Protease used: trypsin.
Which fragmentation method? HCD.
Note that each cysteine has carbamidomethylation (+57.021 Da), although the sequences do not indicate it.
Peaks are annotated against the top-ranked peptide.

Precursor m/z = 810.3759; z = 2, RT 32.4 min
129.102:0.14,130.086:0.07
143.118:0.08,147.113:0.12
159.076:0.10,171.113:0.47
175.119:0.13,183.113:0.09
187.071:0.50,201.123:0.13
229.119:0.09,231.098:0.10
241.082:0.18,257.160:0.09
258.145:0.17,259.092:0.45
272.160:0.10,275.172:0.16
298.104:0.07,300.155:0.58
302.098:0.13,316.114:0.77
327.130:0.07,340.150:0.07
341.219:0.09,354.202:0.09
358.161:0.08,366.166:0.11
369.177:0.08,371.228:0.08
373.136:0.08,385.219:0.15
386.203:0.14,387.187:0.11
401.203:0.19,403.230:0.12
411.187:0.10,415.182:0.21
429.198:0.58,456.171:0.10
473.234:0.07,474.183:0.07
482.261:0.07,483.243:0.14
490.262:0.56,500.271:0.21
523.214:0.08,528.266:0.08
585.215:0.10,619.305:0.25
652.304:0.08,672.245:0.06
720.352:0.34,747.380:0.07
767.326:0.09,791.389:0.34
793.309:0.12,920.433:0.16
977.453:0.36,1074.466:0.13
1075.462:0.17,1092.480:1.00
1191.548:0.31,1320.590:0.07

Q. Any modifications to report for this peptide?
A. Yes. Modification entry: deamidation on N6.

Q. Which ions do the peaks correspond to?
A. 147.113 [y1]; 275.172 [y2]; 403.230 [y3]; 490.262 [y4]; 619.305 [y5]; 720.352 [y6]; 791.389 [y7]; 920.433 [y8]; 977.453 [y9]; 1092.480 [y10]; 1191.548 [y11]; 1320.590 [y12]; 171.113 [b2]; 300.155 [b3]; 429.198 [b4]; 528.266 [b5]; 129.102 [y1-H2O]; 130.086 [y1-NH3]; 257.160 [y2-H2O]; 258.145 [y2-NH3]; 385.219 [y3-H2O]; 386.203 [y3-NH3]; 473.234 [y4-NH3]; 1074.466 [y10-H2O]; 1075.462 [y10-NH3]; 411.187 [b4-H2O]; 143.118 [a2]; 272.160 [a3]; 401.203 [a4]; 500.271 [a5]; 159.076 [internal GE-CO]; 187.071 [internal GE]; 201.123 [internal EV-CO]; 229.119 [internal EV]; 231.098 [internal TE]; 241.082 [internal EE-H2O]; 259.092 [internal EE]; 298.104 [internal GEE-H2O]; 302.098 [internal N(+0.98)GE]; 316.114 [internal GEE]; 340.150 [internal EEV-H2O]; 358.161 [internal EEV]; 373.136 [internal N(+0.98)GEA]; 415.182 [internal GEEV]

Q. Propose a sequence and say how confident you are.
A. {"LGEEVN(+0.98)GEATESQQK": 0.99}

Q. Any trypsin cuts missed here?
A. It has none.

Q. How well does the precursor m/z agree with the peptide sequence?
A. Compared with the calculated m/z (810.3734), the error amounts to +3.1 ppm.

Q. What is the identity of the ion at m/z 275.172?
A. The signal at m/z 275.172 corresponds to y2, namely the last 2 residues (QK), charge 1+.

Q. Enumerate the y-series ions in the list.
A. y1, y2, y3, y4, y5, y6, y7, y8, y9, y10, y11 and y12.